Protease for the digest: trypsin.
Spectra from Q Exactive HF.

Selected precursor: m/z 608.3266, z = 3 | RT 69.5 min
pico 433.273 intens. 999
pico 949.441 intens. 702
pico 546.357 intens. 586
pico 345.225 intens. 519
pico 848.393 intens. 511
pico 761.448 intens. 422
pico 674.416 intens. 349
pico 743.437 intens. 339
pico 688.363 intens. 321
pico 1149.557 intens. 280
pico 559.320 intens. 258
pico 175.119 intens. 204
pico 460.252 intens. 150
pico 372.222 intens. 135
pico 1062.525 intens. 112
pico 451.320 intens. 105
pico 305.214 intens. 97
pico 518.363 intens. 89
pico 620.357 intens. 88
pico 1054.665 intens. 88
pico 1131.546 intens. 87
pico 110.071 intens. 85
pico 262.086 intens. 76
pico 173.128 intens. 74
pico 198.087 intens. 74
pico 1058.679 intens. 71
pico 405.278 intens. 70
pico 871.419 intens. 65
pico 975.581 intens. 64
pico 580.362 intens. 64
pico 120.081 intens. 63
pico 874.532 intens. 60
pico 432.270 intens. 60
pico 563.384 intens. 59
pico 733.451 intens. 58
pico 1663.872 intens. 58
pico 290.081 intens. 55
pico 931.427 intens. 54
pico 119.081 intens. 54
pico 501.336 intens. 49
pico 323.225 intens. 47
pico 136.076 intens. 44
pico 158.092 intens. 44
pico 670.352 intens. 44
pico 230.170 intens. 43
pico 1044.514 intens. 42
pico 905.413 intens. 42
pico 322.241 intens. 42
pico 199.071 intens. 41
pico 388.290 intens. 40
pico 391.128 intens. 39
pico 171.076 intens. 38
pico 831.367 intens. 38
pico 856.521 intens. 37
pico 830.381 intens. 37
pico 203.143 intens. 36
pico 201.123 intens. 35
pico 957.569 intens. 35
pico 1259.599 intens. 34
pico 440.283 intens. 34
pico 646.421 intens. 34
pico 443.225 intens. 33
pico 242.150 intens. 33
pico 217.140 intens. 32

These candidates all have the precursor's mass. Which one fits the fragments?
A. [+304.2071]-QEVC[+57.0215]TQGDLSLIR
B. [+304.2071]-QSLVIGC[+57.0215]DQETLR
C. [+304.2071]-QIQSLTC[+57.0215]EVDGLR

Candidate C, [+304.2071]-QIQSLTC[+57.0215]EVDGLR. Count the b and y ions that match: 2 for A, 2 for B and 15 for C.

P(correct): 0.99
Identified fragments: y1-NH3 = 158.092, int. SL-CO = 173.128, y1 = 175.119, int. SL = 201.123, int. IQ = 242.150, int. TC[+57.0215] = 262.086, int. C[+57.0215]E = 290.081, cleaved tag = 305.214, y3 = 345.225, int. TC[+57.0215]E = 391.128, a1 = 405.278, b1 = 433.273, y4-NH3 = 443.225, y4 = 460.252, a2 = 518.363, b2 = 546.357, y5 = 559.320, a3 = 646.421, y6-H2O = 670.352, b3 = 674.416, y6 = 688.363, a4 = 733.451, b4-H2O = 743.437, b4 = 761.448, y7-H2O = 830.381, y7-NH3 = 831.367, y7 = 848.393, b5-H2O = 856.521, b5 = 874.532, y8-H2O = 931.427, y8 = 949.441, b6-H2O = 957.569, b6 = 975.581, y9-H2O = 1044.514, y9 = 1062.525, y10-H2O = 1131.546, y10 = 1149.557, y11-H2O = 1259.599